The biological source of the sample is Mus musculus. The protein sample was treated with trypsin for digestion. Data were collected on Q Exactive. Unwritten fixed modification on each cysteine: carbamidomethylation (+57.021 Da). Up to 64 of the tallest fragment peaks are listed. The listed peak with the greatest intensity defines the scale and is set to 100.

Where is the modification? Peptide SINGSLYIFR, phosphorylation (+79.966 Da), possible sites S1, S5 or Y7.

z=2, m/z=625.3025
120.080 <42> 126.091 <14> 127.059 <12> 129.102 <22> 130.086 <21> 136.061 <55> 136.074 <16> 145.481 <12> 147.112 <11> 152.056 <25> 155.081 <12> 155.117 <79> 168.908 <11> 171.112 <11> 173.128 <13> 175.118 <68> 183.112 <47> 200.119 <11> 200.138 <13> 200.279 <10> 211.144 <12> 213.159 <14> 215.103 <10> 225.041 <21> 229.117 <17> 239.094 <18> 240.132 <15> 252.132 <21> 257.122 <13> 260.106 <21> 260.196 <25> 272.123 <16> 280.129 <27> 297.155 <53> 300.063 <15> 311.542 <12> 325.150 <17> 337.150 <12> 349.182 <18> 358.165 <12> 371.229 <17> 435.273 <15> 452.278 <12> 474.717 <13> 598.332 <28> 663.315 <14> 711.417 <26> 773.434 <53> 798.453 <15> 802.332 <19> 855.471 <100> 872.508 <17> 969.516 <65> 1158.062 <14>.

Assigned site S1: S(+79.97)INGSLYIFR. The signal assigned to y6 at 798.453, y7 at 855.471 and y8 at 969.516 is compatible with S1 and not with S5. Modification at S1 explains y4 at 598.332, y7 at 855.471 and y8 at 969.516; modification at Y7 does not.

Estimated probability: 99%
Annotation:
y7	855.471
y1	175.118
y8	969.516
b3-H3PO4	297.155
b2-H3PO4	183.112
immonium F	120.080
y4	598.332
y5	711.417
immonium Y	136.074
y6	798.453
y3	435.273